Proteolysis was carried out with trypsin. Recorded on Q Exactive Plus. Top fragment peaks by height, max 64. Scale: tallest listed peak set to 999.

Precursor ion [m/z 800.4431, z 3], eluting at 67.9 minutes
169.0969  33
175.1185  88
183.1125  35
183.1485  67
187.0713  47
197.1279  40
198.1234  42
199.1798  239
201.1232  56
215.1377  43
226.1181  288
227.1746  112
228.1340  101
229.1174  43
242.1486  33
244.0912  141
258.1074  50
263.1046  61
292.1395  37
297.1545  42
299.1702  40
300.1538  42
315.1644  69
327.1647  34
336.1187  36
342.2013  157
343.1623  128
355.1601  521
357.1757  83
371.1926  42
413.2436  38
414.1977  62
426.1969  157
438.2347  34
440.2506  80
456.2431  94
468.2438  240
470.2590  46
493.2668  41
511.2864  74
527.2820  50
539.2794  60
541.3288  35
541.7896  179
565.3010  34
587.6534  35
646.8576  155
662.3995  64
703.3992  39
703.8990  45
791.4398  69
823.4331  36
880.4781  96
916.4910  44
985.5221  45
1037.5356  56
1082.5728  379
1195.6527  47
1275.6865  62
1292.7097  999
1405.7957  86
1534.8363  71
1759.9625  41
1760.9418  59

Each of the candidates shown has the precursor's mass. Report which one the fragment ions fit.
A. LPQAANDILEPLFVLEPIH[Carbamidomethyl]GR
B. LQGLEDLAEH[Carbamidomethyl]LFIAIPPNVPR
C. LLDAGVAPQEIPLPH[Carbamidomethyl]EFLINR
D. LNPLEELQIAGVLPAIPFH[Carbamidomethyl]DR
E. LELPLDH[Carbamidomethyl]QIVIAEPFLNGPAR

LLDAGVAPQEIPLPH[Carbamidomethyl]EFLINR, labeled C.

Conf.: 0.90
Peaks accounted for: AP internal 169.0969; y1 175.1185; DA internal 187.0713; PQ-CO internal 198.1234; a2 199.1798; LD-CO internal 201.1232; PQ internal 226.1181; b2 227.1746; IN internal 228.1340; LD internal 229.1174; DAG internal 244.0912; QE internal 258.1074; PH[Carbamidomethyl] internal 292.1395; APQ internal 297.1545; AGVA internal 299.1702; LDA internal 300.1538; b3 342.2013; DAGV internal 343.1623; PQE internal 355.1601; LDAG internal 357.1757; QEI internal 371.1926; b4 413.2436; APQE internal 426.1969; PQEI internal 468.2438; b5 470.2590; y7++ 493.2668; y8++ 541.7896; PQEIP internal 565.3010; y10++ 646.8576; y5 662.3995; y11++ 703.3992; y11++ isotope 703.8990; y6 791.4398; y13-NH3++ 823.4331; y14++ 880.4781; y7 985.5221; y8 1082.5728; y9 1195.6527; y10-NH3 1275.6865; y10 1292.7097; y11 1405.7957; y12 1534.8363; y14 1759.9625